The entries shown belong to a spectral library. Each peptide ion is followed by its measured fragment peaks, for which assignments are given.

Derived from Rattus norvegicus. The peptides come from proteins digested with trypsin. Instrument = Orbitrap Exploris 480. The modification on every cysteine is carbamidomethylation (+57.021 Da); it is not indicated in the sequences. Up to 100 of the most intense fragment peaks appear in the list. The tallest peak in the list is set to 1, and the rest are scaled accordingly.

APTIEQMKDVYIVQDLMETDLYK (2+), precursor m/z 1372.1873
1. 129.102	0.22 [y1-H2O]
2. 133.043	0.05
3. 136.075	0.08 [imm. Y]
4. 141.102	0.11 [a2]
5. 147.113	0.15 [y1]
6. 169.097	0.11 [b2]
7. 171.113	0.04 [internal-PT-CO]
8. 175.119	0.05
9. 181.097	0.07 [internal-PT-H2O]
10. 199.108	0.07 [internal-PT]
11. 226.118	0.04
12. 226.325	1.00
13. 226.341	0.06
14. 258.108	0.08 [internal-EQ]
15. 260.143	0.06 [internal-MK]
16. 270.145	0.27 [b3]
17. 294.182	0.06
18. 310.176	0.30 [y2]
19. 343.161	0.09 [internal-VQD]
20. 346.124	0.04 [internal-ETD]
21. 355.234	0.16 [a4]
22. 357.177	0.04 [internal-QDL]
23. 371.192	0.07 [internal-IEQ]
24. 374.174	0.05 [internal-LME]
25. 383.227	0.12 [b4]
26. 423.259	0.25 [y3]
27. 441.234	0.14 [internal-PTIE]
28. 456.244	0.07 [internal-IVQD]
29. 477.164	0.05 [internal-METD]
30. 484.275	0.07 [a5]
31. 489.200	0.04 [internal-DLME]
32. 512.271	0.30 [b5]
33. 529.297	0.15
34. 538.286	0.26 [y4]
35. 569.292	0.07 [internal-PTIEQ]
36. 590.247	0.08
37. 638.817	0.04 [b11++]
38. 639.334	0.36 [y5]
39. 640.331	0.48 [b6]
40. 691.271	0.06
41. 695.367	0.12
42. 700.334	0.04 [internal-PTIEQM]
43. 731.335	0.04
44. 768.377	0.24 [y6]
45. 771.370	0.24 [b7]
46. 787.344	0.05
47. 804.358	0.09
48. 833.332	0.08
49. 849.455	0.04
50. 866.435	0.22 [b15++]
51. 882.427	0.04
52. 899.409	0.21
53. 923.478	0.04
54. 932.396	0.04
55. 943.459	0.04
56. 961.503	0.05
57. 987.003	0.05 [y16++]
58. 1007.481	0.03
59. 1012.500	0.29 [y8]
60. 1014.493	0.37 [b9]
61. 1042.533	0.05
62. 1085.565	0.07 [a10]
63. 1108.041	0.06 [y18-NH3++]
64. 1113.558	0.45 [b10]
65. 1117.047	0.04
66. 1127.526	0.20 [y9]
67. 1161.556	0.07
68. 1181.573	0.05
69. 1208.555	0.06
70. 1238.115	0.05
71. 1248.629	0.06 [a11]
72. 1255.586	0.29 [y10]
73. 1271.635	0.04
74. 1276.627	0.30 [b11]
75. 1280.142	0.04
76. 1288.620	0.04
77. 1289.137	0.05
78. 1318.673	0.05
79. 1336.664	0.08 [y22++]
80. 1341.665	0.04
81. 1354.658	0.45 [y11]
82. 1361.706	0.04 [a12]
83. 1363.173	0.07 [precursor-H2O++]
84. 1363.682	0.18 [precursor-H2O++ 13C]
85. 1389.707	0.33 [b12]
86. 1393.711	0.06
87. 1467.738	0.26 [y12]
88. 1488.775	0.25 [b13]
89. 1518.266	0.04
90. 1616.828	0.06 [b14]
91. 1620.833	0.04
92. 1630.801	0.35 [y13]
93. 1729.873	0.18 [y14]
94. 1844.901	0.31 [y15]
95. 1961.419	0.04
96. 1972.996	0.20 [y16]
97. 2104.025	0.11 [y17]
98. 2215.083	0.06 [y18-NH3]
99. 2232.088	0.04 [y18]
100. 2344.126	0.04 [y19-NH3]
Probability: 99%